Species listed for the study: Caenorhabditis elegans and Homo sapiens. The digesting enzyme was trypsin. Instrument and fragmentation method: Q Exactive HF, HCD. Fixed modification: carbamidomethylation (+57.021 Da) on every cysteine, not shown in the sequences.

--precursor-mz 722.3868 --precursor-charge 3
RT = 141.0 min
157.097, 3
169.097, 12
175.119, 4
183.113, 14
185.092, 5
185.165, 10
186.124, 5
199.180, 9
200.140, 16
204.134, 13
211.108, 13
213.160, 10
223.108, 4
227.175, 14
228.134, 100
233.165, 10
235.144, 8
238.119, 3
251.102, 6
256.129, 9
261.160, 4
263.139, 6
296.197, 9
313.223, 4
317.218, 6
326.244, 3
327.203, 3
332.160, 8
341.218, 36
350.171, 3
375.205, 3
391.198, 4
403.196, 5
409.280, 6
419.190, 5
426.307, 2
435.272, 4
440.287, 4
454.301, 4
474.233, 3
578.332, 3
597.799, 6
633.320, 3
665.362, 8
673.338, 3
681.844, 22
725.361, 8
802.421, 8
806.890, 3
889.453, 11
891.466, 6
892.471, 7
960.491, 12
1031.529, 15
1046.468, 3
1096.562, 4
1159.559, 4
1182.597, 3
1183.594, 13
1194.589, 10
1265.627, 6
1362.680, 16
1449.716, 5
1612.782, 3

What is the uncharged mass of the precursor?
2164.139 Da. Working: subtract the proton mass 1.00728 from the m/z, then multiply by 3.

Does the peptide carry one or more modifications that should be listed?
No, none to report.

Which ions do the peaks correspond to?
228.134 b2+; 341.218 b3+; 681.844 y13++; 200.140 a2+; 1362.680 y13+; 1031.529 y10+; 227.175 internal-IL; 204.134 y2+; 211.108 b2-NH3+; 169.097 internal-PA; 960.491 y9+; 889.453 y8+; 233.165 internal-FL-CO; 213.160 internal-LV; 185.165 internal-LV-CO; 1194.589 y11+; 199.180 internal-IL-CO; 256.129 internal-SPA; 332.160 internal-PAY; 725.361 y14++; 802.421 y7+; 665.362 y6+; 235.144 internal-VY-CO; 597.799 y11++; 263.139 internal-VY; 1265.627 y12+; 317.218 y3+; 251.102 internal-YS; 186.124 y2-H2O+; 1449.716 y14+; 185.092 internal-SP; 419.190 internal-YSPA; 403.196 internal-PAYA; 223.108 internal-YS-CO; 454.301 b4+; 440.287 internal-NILV; 261.160 internal-FL; 313.223 a3+; 1612.782 y15+; 350.171 internal-VYS; 157.097 internal-SP-CO; 326.244 internal-ILV; 806.890 y15++; 474.233 internal-PAYAA; 633.320 y12++; 578.332 y5+; 238.119 internal-SPA-H2O; 375.205 internal-NFL; 426.307 a4+

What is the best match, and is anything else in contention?
LNILVYSPAYAASHSNFLGK
ID confidence: 99%
Close rivals: none

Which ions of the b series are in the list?
b2, b3 and b4.

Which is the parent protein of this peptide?
glucuronosyltransferase (ugt-29, H2L0C9, Caenorhabditis elegans), residues 18 to 37.

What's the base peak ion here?
The identity of the m/z 228.134 peak is b2+: the first 2 residues (LN), charge 1+.